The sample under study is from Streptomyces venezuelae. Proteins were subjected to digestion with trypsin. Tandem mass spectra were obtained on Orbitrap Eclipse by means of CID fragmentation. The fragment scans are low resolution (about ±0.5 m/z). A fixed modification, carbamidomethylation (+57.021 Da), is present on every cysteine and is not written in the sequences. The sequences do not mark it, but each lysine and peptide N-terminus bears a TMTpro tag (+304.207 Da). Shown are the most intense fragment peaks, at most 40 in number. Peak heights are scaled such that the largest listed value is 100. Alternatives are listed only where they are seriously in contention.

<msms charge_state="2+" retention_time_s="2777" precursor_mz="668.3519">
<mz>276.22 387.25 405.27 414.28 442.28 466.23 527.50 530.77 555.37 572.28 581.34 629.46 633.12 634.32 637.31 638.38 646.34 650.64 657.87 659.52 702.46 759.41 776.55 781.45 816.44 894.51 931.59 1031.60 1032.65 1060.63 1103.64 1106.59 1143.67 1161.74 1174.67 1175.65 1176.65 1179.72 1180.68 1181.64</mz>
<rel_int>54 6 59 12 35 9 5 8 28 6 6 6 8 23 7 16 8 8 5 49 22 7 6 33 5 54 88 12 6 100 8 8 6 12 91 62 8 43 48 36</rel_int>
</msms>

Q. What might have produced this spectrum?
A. HLFGGDETR
Conf.: 0.99

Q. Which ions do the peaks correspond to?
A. 276.22 y2 | 387.25 y3-H2O | 405.27 y3 | 414.28 a1 | 442.28 b1 | 466.23 b6^2+ | 527.50 a2 | 530.77 b7^2+ | 555.37 b2 | 581.34 b8^2+ | 634.32 y6 | 659.52 precursor-H2O^2+ | 702.46 b3 | 759.41 b4 | 781.45 y7 | 816.44 b5 | 894.51 y8 | 931.59 b6 | 1060.63 b7 | 1143.67 b8-H2O | 1161.74 b8

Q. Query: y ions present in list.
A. y2, y3, y6, y7 and y8.

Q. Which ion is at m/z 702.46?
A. m/z 702.46 is due to b3, that is, the first 3 residues (HLF), charge 1+.

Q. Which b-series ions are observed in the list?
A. b1, b2, b3, b4, b5, b6, b7 and b8.